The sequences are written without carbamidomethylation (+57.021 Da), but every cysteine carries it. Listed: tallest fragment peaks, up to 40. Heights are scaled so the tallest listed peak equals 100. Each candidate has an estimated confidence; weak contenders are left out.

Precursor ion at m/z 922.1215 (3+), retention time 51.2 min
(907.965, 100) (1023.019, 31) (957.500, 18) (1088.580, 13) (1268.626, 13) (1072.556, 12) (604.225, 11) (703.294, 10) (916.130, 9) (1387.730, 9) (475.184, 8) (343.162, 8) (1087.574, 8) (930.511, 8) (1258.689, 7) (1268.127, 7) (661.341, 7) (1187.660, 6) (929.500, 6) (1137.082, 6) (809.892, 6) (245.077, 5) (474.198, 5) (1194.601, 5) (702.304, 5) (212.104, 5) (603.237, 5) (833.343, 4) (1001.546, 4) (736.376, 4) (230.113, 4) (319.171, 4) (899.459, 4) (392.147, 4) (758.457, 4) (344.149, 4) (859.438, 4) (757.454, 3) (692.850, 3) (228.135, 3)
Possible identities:
1. QTFDEVMVPVFSPAPFVPDRGEGSR, very high
Modifications: none
Formula: C124H186N32O38S
Precursor mass error: +3.6 ppm
Backbone bonds with an ion: 13 of 24
Source protein: Acetylornithine aminotransferase (argD, A0A107EVB7)
Residues: 9-33
Stretches of unproven order: Q1-T2, P13-D19, R20-E22, G23-R25
Peak identities: b2-H2O at 212.104; b2 at 230.113; int DE at 245.077; y3 at 319.171; int FDE at 392.147; b4-H2O at 474.198; b4-NH3 at 475.184; b5-H2O at 603.237; b5-NH3 at 604.225; y6 at 661.341; y13(2+) at 692.850; b6-H2O at 702.304; b6-NH3 at 703.294; y14(2+) at 736.376; y15(2+) at 809.892; b7-H2O at 833.343; y16(2+) at 859.438; y17-NH3(2+) at 899.459; y17(2+) at 907.965; precursor-H2O(3+) at 916.130; y18(2+) at 957.500; y19(2+) at 1023.019; y20(2+) at 1072.556; y21(2+) at 1137.082; y22(2+) at 1194.601; y23(2+) at 1268.127; y23(2+) isotope at 1268.626

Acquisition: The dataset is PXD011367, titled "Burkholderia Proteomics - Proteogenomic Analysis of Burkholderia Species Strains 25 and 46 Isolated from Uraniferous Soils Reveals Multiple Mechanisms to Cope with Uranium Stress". The biological source of the sample is Burkholderia sp. H5.7(2011). Recorded for this sample: strain: SRS-46; genome: SAMN08567954; material: cells; treatment: untreated (no uranium); dose: 0 µM uranium; time: 1 day; medium: 4 M medium with 0.04% yeast extract. Digestion protease: trypsin. The spectra were recorded on Q Exactive.